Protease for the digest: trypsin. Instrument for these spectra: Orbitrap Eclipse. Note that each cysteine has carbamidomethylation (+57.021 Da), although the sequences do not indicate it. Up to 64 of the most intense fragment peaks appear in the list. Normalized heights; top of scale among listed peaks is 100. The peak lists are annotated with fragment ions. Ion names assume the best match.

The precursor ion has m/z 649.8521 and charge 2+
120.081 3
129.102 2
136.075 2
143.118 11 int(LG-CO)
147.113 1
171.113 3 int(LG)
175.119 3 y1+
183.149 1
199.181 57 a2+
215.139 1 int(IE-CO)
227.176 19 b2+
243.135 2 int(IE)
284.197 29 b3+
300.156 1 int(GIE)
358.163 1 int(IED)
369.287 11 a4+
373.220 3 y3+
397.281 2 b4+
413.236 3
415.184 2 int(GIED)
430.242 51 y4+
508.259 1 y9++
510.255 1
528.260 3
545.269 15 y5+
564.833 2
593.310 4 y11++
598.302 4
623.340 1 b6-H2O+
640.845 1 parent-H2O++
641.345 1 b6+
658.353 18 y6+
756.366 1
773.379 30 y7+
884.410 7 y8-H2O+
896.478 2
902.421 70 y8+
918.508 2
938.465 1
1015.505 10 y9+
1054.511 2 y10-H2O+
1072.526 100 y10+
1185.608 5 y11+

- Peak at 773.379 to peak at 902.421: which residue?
  Taking the difference yields 129.042, in agreement with glutamate (E), residue mass 129.043.

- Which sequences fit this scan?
  LLGIEDLDGPTR - 0.99